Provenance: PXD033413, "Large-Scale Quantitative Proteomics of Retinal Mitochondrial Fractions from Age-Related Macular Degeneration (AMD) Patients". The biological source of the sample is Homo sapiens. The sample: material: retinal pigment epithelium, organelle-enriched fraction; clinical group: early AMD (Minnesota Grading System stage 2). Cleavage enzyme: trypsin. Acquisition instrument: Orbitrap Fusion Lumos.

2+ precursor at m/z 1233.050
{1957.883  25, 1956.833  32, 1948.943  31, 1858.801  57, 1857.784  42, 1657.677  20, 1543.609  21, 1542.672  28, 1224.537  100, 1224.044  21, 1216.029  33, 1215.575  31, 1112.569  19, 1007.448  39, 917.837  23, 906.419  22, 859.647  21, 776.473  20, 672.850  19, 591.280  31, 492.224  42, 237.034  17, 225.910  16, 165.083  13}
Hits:
1. QAATHVSLDQEYDSESSQQWR, 90%
Formula: C103H153N31O40
Theoretical neutral mass: 2464.0891 Da
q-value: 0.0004
Species: Homo sapiens
Observed mass: 2464.085 Da
Fragment assignments:
492.224 b5-NH3
591.280 b6-NH3
906.419 b9-NH3
1007.448 y8
1224.044 p-H2O(2+)
1224.537 p-NH3(2+)
1542.672 y12
1657.677 y13
1857.784 y15
1858.801 y15+i
1956.833 y16